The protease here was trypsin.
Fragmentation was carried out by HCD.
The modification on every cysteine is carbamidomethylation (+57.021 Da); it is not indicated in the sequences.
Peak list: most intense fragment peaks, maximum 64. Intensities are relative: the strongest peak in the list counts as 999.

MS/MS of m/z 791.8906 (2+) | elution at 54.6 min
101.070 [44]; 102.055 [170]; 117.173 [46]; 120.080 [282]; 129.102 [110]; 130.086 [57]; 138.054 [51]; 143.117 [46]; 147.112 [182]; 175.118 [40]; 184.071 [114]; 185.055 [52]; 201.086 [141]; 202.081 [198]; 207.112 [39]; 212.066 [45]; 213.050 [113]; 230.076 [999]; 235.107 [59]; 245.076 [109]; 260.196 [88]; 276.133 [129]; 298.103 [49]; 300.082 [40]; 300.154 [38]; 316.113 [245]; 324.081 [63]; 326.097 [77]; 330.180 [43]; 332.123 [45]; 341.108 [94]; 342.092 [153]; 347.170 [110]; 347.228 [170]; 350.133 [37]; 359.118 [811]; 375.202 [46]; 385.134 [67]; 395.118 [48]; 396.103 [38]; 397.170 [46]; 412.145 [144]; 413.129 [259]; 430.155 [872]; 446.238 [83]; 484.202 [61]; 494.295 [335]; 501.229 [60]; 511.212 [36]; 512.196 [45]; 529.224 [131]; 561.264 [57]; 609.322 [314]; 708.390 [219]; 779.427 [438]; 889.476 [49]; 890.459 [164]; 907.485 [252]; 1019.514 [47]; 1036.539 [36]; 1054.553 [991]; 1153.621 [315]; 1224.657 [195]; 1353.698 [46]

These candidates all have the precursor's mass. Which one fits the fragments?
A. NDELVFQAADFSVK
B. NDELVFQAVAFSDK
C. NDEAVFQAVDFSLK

C. b and y ions matched: 5 for A, 5 for B and 16 for C.

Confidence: very strong, 99%
What each peak is: 230.08: b2 | 1054.55: y9 | 430.16: b4 | 359.12: b3 | 779.43: y7 | 494.30: y4 | 1153.62: y10 | 609.32: y5 | 120.08: immonium F | 413.13: b4-NH3 | 907.49: y8 | 316.11: internal-DEA | 708.39: y6 | 202.08: a2 | 1224.66: y11 | 147.11: y1 | 347.23: y3 | 102.06: immonium E | 890.46: y8-NH3 | 342.09: b3-NH3 | 412.15: b4-H2O | 201.09: internal-EA | 529.22: b5 | 276.13: internal-FQ | 213.05: b2-NH3 | 347.17: internal-FQA | 129.10: y1-H2O | 245.08: internal-DE | 341.11: b3-H2O | 260.20: y2 | 446.24: internal-AVFQ | 501.23: a5 | 235.11: internal-FS | 130.09: y1-NH3 | 889.48: y8-H2O | 298.10: internal-DEA-H2O | 375.20: internal-VFQ | 1353.70: y12 | 212.07: b2-H2O | 512.20: b5-NH3 | 332.12: internal-DFS-H2O | 101.07: immonium Q | 207.11: internal-FS-CO | 300.15: internal-EAV | 350.13: internal-DFS | 511.21: b5-H2O | 1036.54: y9-H2O